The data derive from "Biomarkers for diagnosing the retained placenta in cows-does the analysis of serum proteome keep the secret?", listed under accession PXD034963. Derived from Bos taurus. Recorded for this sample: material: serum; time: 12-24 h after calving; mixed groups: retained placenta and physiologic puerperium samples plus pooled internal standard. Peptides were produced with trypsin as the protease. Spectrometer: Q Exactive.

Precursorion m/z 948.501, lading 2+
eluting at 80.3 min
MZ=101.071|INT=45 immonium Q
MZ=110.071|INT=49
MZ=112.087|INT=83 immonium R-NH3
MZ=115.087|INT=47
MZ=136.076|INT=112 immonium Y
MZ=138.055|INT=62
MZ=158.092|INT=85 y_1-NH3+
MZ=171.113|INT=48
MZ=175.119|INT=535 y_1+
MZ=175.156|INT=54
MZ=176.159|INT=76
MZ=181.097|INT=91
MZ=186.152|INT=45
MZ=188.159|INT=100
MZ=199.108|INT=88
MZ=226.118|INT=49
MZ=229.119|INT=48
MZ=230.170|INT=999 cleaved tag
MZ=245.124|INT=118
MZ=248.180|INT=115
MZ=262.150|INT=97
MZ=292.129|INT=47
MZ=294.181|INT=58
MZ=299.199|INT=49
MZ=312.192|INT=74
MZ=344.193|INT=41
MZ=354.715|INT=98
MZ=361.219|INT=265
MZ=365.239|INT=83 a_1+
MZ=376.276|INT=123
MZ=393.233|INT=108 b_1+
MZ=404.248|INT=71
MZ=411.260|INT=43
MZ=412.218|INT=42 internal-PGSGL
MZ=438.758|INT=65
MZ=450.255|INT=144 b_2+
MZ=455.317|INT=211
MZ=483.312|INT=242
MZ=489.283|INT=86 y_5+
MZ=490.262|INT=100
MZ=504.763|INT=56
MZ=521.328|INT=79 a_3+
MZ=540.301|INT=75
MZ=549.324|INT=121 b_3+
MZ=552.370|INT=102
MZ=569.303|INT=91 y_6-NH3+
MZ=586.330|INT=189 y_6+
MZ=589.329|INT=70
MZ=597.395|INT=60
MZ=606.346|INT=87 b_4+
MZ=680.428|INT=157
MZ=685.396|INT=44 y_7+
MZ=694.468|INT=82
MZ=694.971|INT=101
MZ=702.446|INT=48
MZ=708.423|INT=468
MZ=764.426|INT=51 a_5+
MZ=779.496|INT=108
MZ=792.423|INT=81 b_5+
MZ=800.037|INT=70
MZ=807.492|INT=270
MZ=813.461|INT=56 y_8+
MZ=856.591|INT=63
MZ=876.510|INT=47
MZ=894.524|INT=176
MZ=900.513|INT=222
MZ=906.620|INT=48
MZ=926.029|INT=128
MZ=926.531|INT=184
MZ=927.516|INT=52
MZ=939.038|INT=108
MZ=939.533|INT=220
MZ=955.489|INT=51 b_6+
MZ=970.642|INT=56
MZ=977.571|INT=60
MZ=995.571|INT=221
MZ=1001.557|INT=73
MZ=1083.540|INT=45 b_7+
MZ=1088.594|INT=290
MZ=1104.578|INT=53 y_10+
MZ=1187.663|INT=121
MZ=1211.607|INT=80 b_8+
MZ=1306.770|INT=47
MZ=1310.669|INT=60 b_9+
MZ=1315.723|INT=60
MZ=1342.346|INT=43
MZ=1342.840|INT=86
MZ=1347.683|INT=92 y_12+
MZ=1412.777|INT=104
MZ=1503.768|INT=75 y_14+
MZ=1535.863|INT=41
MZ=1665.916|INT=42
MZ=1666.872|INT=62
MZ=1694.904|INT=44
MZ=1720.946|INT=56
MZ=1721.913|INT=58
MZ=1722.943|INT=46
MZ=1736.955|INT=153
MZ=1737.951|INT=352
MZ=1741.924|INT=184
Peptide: (tmt)-YGVGWYQQVPGSGLR (confidence 99%)
Mods: a TMT 6/10/11-plex tag on the N-terminus; Backbone bonds with an ion: 11 of 14; Observed mass: 1894.987 Da; Residues whose order the peaks leave open: G11-L14